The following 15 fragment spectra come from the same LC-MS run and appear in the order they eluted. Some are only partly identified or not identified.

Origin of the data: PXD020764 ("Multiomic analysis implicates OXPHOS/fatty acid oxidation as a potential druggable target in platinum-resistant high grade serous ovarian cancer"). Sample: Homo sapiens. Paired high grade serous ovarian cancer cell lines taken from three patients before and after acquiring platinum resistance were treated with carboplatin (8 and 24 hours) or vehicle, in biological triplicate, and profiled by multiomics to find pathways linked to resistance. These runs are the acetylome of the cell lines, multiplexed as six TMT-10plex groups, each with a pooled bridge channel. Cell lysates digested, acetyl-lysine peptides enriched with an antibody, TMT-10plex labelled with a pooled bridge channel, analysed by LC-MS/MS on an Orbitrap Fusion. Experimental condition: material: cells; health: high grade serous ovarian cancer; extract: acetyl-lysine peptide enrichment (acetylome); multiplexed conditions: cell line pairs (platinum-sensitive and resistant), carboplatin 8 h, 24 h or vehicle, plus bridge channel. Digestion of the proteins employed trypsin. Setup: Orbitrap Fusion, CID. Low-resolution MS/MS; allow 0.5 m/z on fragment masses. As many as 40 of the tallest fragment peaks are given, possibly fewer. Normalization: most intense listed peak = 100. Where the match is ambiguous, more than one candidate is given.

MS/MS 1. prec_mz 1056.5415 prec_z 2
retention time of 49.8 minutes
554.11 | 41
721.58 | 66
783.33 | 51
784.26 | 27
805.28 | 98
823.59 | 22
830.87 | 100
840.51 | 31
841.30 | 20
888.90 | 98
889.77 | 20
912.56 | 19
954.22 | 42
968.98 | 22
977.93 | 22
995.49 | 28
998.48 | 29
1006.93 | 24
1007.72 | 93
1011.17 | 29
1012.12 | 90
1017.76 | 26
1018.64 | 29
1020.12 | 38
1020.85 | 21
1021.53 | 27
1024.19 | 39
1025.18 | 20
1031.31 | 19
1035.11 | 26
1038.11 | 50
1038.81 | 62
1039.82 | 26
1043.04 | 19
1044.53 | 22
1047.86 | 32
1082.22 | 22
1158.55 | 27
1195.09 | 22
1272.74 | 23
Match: (tmt)-IEC(cam)EIK(ac)INHEGEVNR at M+1 - 45%
Fragment assignments: 840.51 [y7], 954.22 [y8], 1044.53 [b6], 968.98 [b14²⁺], 1047.86 [precursor-NH3²⁺]

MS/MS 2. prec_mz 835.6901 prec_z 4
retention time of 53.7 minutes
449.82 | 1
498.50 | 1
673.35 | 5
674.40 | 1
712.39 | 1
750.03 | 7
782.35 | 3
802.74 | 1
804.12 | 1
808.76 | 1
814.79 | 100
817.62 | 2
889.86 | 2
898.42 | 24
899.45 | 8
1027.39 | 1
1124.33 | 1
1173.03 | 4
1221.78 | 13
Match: (tmt)-SVEQPQPPPPPPEEPGAPAPSPAAADK(ac)RPR at M+1 - 60%
Fragment assignments: 750.03 [y22³⁺], 1173.03 [y23²⁺], 782.35 [y23³⁺], 814.79 [y24³⁺], 673.35 [b4], 898.42 [b6], 674.40 [b4 13C], 899.45 [b6 13C]

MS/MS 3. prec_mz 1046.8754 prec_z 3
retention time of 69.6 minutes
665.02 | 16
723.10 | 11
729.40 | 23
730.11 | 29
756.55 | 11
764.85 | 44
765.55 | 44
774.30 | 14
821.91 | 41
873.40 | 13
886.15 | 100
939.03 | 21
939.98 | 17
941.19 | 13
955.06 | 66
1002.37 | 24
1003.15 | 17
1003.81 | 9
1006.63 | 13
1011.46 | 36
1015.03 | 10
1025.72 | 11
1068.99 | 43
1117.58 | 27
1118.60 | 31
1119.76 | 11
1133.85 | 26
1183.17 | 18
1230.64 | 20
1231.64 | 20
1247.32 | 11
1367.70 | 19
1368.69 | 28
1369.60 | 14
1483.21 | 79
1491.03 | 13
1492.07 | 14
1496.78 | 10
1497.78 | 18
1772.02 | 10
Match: (tmt)-K(tmt)GEK(ac)EQQ(deam)EAIEHIDEVQNEIDR - 45% / (tmt)-K(tmt)GEK(ac)EQ(deam)QEAIEHIDEVQNEIDR - 40%
Fragment assignments (first sequence): 774.30 [y6], 873.40 [y7], 1117.58 [y9], 1230.64 [y10], 1367.70 [y11], 1496.78 [y12], 730.11 [b8²⁺], 765.55 [b9²⁺], 821.91 [b10²⁺], 1772.02 [b11], 955.06 [b12²⁺], 1011.46 [b13²⁺], 1068.99 [b14²⁺], 1133.85 [b15²⁺], 1183.17 [b16²⁺], 1247.32 [b17²⁺], 1368.69 [b19²⁺], 1483.21 [b21²⁺]

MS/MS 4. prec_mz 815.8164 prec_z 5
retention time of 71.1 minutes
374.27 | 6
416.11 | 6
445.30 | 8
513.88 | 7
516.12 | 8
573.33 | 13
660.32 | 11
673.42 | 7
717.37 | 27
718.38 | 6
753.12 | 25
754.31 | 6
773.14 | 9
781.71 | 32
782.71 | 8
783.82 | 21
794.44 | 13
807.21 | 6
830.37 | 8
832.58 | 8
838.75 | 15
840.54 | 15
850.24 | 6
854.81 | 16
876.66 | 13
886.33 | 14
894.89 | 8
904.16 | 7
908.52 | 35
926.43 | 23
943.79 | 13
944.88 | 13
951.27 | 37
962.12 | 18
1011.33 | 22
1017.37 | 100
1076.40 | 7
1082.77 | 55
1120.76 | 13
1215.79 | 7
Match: (tmt)-NRPPLPAGTNSK(ac)GPPDFSSDEEREPTPVLGSGAAAAGR at M+1 - 85%
Calculated mass: 4073.0405 Da
Species: Homo sapiens
Order not shown by the fragments: N1-K12, P14-E24, P25-T26, P27-V28, A35-R38
Fragment assignments: 374.27 [y4], 445.30 [y5], 516.12 [y6], 573.33 [y7], 660.32 [y8], 717.37 [y9], 830.37 [y10], 513.88 [y12²⁺], 838.75 [y25³⁺], 753.12 [b12²⁺], 781.71 [b13²⁺], 951.27 [b24³⁺], 876.66 [a6], 718.38 [y9 13C]

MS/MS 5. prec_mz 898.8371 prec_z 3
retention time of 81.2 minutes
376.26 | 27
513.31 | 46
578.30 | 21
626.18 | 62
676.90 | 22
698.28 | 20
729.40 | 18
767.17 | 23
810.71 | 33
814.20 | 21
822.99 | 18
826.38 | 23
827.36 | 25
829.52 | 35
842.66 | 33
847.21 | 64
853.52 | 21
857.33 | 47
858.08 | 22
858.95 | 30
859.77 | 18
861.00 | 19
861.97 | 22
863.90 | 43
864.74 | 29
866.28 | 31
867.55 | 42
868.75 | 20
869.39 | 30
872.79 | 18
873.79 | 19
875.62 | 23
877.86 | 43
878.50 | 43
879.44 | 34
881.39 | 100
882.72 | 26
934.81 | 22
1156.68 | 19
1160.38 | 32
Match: (tmt)-TQQAAQANITLQEQIEAIHK(tmt) at M+1 - 65%
Fragment assignments: 376.26 [y1], 513.31 [y2], 626.18 [y3], 826.38 [y5], 729.40 [b5], 857.33 [b6], 578.30 [b9²⁺], 814.20 [b13²⁺], 877.86 [b14²⁺], 934.81 [b15²⁺]

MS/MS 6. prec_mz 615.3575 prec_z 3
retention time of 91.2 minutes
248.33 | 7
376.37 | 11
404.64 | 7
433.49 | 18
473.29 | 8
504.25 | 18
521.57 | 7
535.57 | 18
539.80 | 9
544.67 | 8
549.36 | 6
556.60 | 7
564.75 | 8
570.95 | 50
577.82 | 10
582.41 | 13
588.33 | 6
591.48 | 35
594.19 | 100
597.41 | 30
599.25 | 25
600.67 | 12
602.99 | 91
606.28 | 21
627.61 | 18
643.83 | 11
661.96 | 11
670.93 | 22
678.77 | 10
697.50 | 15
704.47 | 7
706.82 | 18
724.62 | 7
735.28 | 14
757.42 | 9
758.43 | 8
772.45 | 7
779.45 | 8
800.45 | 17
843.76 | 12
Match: (tmt)-R(me)GFGFGGFAISAGK(tmt) - 80% / (tmt)-TGRHSERTVSAGK(tmt) - 5%
More than one sequence is compatible with the scan.
Fragment assignments (first sequence): 376.37 [y1], 504.25 [y3], 591.48 [y4], 704.47 [y5], 535.57 [b8²⁺], 570.95 [b9²⁺], 627.61 [b10²⁺], 670.93 [b11²⁺], 706.82 [b12²⁺], 735.28 [b13²⁺], 661.96 [b11-H2O²⁺], 697.50 [b12-H2O²⁺], 433.49 [y2 or b6²⁺]

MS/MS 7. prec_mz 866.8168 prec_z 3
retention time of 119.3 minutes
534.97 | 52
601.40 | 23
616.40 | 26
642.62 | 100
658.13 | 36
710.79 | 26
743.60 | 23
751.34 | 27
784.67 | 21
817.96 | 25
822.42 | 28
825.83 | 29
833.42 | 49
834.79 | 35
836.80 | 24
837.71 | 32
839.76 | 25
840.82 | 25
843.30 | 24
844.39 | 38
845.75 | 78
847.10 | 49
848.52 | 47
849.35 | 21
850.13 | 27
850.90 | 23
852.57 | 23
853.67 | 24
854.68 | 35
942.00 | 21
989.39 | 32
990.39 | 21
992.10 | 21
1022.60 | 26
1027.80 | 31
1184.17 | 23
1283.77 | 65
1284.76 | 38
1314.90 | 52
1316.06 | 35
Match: (tmt)-TILSNQTVDIPENVDITLK(ac)GR at M+1 - 50% / (tmt)-TILSNQTVDIPEN(deam)VDITLK(ac)GR - 10%
The extra dalton could be deamidation or an isotope peak.
Fragment assignments (first sequence): 616.40 [y5], 844.39 [y7], 1283.77 [y11], 642.62 [y11²⁺], 601.40 [b9²⁺], 1314.90 [b10], 658.13 [b10²⁺], 1284.76 [y11 13C], 1316.06 [b10 13C]

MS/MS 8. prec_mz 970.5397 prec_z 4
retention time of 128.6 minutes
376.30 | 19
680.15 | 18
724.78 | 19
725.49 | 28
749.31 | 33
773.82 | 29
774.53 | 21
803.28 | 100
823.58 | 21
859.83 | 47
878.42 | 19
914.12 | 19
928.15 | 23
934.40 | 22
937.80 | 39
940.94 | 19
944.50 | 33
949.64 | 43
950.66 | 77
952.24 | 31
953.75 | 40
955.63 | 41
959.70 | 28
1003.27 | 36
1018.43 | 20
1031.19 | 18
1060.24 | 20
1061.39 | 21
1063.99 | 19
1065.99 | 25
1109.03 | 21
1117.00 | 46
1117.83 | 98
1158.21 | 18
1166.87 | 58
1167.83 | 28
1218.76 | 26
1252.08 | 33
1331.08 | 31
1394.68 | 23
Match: (tmt)-YQLDPTASISAK(ac)VNN(deam)SSLIGVGYTQTLRPGVK(tmt) - 35% / (tmt)-YQLDPTASISAK(ac)VNNSSLIGVGYTQTLRPGVK(tmt) at M+1 - 30% / (tmt)-YQLDPTASISAK(ac)VN(deam)NSSLIGVGYTQTLRPGVK(tmt) - 25%
The extra dalton could be deamidation or an isotope peak.
Species: Homo sapiens
Fragment assignments (first sequence): 376.30 [y1], 724.78 [y11²⁺], 803.28 [y13²⁺], 859.83 [y14²⁺], 959.70 [y16²⁺], 1003.27 [y17²⁺], 1117.83 [y19²⁺], 1252.08 [y21²⁺], 1331.08 [y23²⁺], 749.31 [b4], 1018.43 [b7], 1218.76 [b9], 773.82 [b12²⁺], 823.58 [b13²⁺], 937.80 [b15²⁺], 1166.87 [b20²⁺]

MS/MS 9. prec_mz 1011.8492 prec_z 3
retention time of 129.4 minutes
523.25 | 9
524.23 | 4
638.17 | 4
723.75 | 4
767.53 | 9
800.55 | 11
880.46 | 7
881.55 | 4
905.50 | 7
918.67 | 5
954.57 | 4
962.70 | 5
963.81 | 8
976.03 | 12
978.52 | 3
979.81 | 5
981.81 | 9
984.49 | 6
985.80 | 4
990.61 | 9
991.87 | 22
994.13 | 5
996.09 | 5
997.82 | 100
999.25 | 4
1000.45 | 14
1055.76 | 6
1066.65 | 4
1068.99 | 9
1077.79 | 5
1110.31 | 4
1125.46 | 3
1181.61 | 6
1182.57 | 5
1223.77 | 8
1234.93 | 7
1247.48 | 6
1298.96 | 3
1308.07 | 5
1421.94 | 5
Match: (tmt)-AVEEK(ac)IEWLESHQDADIEDFK(tmt) at M+2 - 90%
Calculated mass: 3030.5228 Da
Species: Homo sapiens
Order not shown by the fragments: A1-E7, W8-S11, H12-Q13, A15-D16, I17-D19, F20-K21
Fragment assignments: 523.25 [y2], 880.46 [y5], 1066.65 [y7], 1181.61 [y8], 723.75 [y10²⁺], 981.81 [y14²⁺], 978.52 [y6-NH3], 800.55 [a5], 767.53 [y4 or y11²⁺], 524.23 [y2 13C], 881.55 [y5 13C], 1182.57 [y8 13C]

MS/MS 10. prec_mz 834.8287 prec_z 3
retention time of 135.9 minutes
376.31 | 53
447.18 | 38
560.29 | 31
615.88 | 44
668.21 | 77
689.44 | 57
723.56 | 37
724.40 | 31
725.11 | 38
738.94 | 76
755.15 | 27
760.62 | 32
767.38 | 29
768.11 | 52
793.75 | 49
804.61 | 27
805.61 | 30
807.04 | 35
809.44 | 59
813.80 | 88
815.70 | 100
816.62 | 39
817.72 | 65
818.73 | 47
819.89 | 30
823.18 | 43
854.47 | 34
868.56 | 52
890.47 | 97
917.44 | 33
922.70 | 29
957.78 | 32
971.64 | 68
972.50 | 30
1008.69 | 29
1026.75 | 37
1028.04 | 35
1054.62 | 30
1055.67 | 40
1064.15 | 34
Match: (tmt)-AK(tmt)PDSTLYLSLMYLAK(tmt) at M+1 - 99%
Calculated mass: 2500.4584 Da
Species: Homo sapiens
Order not shown by the fragments: A1-K2, P3-S5, T6-Y8
Fragment assignments: 376.31 [y1], 447.18 [y2], 560.29 [y3], 723.56 [y4], 854.47 [y5], 1054.62 [y7], 922.70 [y14²⁺], 957.78 [b5], 668.21 [b8²⁺], 768.11 [b10²⁺], 890.47 [b12²⁺], 971.64 [b13²⁺], 1028.04 [b14²⁺]

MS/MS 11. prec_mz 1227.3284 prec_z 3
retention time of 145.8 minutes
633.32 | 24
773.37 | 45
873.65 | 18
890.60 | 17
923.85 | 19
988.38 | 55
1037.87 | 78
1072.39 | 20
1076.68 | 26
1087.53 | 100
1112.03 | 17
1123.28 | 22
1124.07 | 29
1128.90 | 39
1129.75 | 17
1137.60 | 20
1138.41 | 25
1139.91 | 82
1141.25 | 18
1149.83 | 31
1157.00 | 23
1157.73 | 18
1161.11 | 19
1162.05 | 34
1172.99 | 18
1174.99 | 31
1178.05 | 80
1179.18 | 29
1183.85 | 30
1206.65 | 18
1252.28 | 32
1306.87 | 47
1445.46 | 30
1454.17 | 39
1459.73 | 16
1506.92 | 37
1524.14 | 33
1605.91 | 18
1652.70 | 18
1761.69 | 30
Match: (tmt)-MLLADQGQSWK(tmt)EEVVTVETWQEGSLK(tmt) at M+1 - 35% / (tmt)-MLLADQGQ(deam)SWK(tmt)EEVVTVETWQEGSLK(tmt) - 25% / (tmt)-MLLADQ(deam)GQSWK(tmt)EEVVTVETWQEGSLK(tmt) - 20%
Species: Homo sapiens
Fragment assignments (first sequence): 633.32 [y4], 890.60 [y6], 1076.68 [y7], 1306.87 [y9], 1506.92 [y11], 1605.91 [y12], 1161.11 [y16²⁺], 1454.17 [y21²⁺], 773.37 [b5], 923.85 [b12²⁺], 988.38 [b13²⁺], 1037.87 [b14²⁺], 1087.53 [b15²⁺], 1137.60 [b16²⁺], 1459.73 [b21²⁺], 1524.14 [b22²⁺], 1652.70 [b25²⁺], 1128.90 [b16-H2O²⁺], 873.65 [y6-NH3 or a6]

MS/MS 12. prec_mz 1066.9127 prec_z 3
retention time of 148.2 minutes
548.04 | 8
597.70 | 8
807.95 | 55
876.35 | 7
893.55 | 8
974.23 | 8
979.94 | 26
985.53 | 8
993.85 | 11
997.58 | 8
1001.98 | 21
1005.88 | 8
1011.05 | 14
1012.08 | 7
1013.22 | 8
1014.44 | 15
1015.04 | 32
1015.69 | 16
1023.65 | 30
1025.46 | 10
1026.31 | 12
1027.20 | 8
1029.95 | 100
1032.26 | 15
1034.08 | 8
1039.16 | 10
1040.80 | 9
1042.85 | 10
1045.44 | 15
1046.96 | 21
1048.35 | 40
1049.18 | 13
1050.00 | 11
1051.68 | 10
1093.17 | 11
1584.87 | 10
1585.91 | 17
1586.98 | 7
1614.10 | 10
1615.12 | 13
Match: (tmt)-DMETIGFAVYEVPPELVGQ(deam)PAVHLK(tmt) - 35% / (tmt)-DMETIGFAVYEVPPELVGQPAVHLK(tmt) at M+1 - 20%
The extra dalton could be deamidation or an isotope peak.
Fragment assignments (first sequence): 893.55 [y6], 1615.12 [y13], 807.95 [y13²⁺], 876.35 [b6], 1023.65 [b7], 548.04 [b8²⁺], 597.70 [b9²⁺], 1584.87 [b12], 1011.05 [b16²⁺], 1051.68 [b17-H2O²⁺]

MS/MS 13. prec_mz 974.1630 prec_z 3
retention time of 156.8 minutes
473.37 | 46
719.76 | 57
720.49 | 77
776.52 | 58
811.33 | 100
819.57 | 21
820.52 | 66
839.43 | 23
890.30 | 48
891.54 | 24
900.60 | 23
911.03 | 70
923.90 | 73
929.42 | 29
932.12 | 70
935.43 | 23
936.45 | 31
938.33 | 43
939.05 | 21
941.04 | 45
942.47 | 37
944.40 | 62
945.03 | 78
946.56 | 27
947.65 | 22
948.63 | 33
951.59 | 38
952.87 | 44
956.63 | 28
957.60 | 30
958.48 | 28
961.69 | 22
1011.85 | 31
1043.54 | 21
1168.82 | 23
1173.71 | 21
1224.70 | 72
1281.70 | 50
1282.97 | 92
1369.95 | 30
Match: (tmt)-DQ(deam)ELYFFHELSPGSC(cam)FFLPK(tmt) - 40%
Fragment assignments: 473.37 [y2], 1281.70 [y9], 1173.71 [b7], 720.49 [b9²⁺], 820.52 [b11²⁺], 941.04 [b14²⁺], 939.05 [y14-H2O²⁺]

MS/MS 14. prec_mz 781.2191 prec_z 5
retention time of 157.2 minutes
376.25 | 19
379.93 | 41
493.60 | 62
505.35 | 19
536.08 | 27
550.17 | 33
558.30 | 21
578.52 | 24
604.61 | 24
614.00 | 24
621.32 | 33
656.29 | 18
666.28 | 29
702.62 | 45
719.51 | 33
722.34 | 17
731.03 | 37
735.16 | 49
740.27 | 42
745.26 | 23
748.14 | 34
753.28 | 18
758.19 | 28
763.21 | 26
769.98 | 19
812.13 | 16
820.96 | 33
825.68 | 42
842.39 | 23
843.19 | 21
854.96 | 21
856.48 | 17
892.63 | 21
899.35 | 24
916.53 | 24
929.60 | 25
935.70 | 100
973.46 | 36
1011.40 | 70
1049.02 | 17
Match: (tmt)-DYIHINIGALELSANHNILQIVDVC(cam)HDVEK(tmt) at M+1 - 65% / (tmt)-DYIHIN(deam)IGALELSANHNILQIVDVC(cam)HDVEK(tmt) - 5% / (tmt)-DYIHINIGALELSAN(deam)HNILQIVDVC(cam)HDVEK(tmt) - 5% / (tmt)-DYIHINIGALELSANHN(deam)ILQIVDVC(cam)HDVEK(tmt) - 5%
Fragment assignments (first sequence): 376.25 [y1], 505.35 [y2], 604.61 [y3], 719.51 [y4], 856.48 [y5], 558.30 [y7²⁺], 842.39 [y12²⁺], 899.35 [y13²⁺], 745.26 [y17³⁺], 812.13 [y19³⁺], 854.96 [y20³⁺], 892.63 [y21³⁺], 916.53 [y22³⁺], 621.32 [b3], 379.93 [b4²⁺], 493.60 [b6²⁺], 550.17 [b7²⁺], 578.52 [b8²⁺], 614.00 [b9²⁺], 735.16 [b11²⁺], 702.62 [b17³⁺], 740.27 [b18³⁺ or b4-H2O]

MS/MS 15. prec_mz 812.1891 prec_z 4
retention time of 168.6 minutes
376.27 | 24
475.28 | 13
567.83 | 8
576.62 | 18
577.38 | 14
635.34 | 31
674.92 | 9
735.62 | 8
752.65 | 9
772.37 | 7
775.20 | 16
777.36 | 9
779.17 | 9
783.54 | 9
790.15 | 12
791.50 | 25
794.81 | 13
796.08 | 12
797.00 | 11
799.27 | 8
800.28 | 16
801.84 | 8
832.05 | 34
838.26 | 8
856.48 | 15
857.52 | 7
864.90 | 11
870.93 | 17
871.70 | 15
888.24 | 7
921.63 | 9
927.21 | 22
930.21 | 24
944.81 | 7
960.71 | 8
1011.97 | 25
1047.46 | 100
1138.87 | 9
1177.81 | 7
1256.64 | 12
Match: (tmt)-LLEQFVC(cam)AHTGIIFYAPYTGVC(cam)VK(tmt) at M+1 - 85% / (tmt)-LLEQ(deam)FVC(cam)AHTGIIFYAPYTGVC(cam)VK(tmt) - 5%
The extra dalton could be deamidation or an isotope peak.
Calculated mass: 3243.7230 Da
Species: Homo sapiens
Order not shown by the fragments: L1-F5, V6-I12, P17-T19
Fragment assignments (first sequence): 376.27 [y1], 475.28 [y2], 635.34 [y3], 791.50 [y5], 796.08 [y19³⁺], 800.28 [b12²⁺], 856.48 [b13²⁺], 930.21 [b14²⁺], 1011.97 [b15²⁺], 1047.46 [b16²⁺], 1256.64 [b20²⁺]